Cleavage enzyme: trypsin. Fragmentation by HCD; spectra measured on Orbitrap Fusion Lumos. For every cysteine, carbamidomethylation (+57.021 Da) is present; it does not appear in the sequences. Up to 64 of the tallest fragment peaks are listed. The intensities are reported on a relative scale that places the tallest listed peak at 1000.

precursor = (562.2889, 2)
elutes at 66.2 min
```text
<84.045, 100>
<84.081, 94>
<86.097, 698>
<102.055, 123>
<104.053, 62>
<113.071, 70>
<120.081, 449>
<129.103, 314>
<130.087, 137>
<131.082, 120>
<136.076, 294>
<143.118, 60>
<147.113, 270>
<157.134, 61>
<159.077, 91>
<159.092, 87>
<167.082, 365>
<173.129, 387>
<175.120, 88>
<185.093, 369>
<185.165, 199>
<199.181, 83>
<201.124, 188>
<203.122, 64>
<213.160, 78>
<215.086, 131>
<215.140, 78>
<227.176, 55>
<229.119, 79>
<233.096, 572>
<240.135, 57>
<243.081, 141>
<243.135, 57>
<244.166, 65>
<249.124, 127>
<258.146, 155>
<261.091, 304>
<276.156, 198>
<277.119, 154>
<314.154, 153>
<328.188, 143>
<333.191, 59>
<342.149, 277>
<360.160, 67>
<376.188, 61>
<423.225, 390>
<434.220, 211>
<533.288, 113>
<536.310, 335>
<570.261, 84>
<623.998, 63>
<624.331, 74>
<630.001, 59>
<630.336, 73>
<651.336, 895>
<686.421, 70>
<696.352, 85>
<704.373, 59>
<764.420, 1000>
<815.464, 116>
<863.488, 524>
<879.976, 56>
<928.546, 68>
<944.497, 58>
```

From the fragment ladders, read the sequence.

Given a precursor m/z of 562.2889 and a charge of 2+, the neutral mass equals 1122.563 Da.

Reading the y ions from the C-terminus, with water plus a proton (19.018) as the start:
y1 147.113: +128.095 = K
y2 276.156: +129.043 = E
y3 423.225: +147.069 = F
y4 536.310: +113.085 = L/I
y5 651.336: +115.026 = D
y6 764.420: +113.084 = L/I
y7 863.488: +99.068 = V
Mass difference, last y ion to MH+: 260.08 = a gap that fits E + M (order open)

b ladder, starting at 1.007 for a proton, read from the N-terminus:
b2 261.091: +260.084 = a gap that fits E + M (order open)
b3 360.160: +99.069 = V

Partial sequence: <260.084>VLDLFEK. L = Leu or Ile.

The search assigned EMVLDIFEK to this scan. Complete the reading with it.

260.084: EM, 260.083 by calculation
Total: 1122.563 Da calculated, 1122.563 Da from the precursor.

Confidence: 0.99
Matched peaks:
imm(E-H2O)	84.045
imm(K-NH3)	84.081
imm(L/I)	86.097
a1	102.055
imm(M)	104.053
imm(F)	120.081
y1-H2O	129.103
y1-NH3	130.087
y1	147.113
int VL-CO	185.165
int LD-CO	201.124
int VL	213.160
int LD	229.119
a2	233.096
b2-H2O	243.081
int FE-CO	249.124
y2-H2O	258.146
b2	261.091
y2	276.156
int FE	277.119
int VLD	328.188
b3-H2O	342.149
b3	360.160
int DIF	376.188
y3	423.225
y4	536.310
b5-H2O	570.261
y5	651.336
y6	764.420
y7	863.488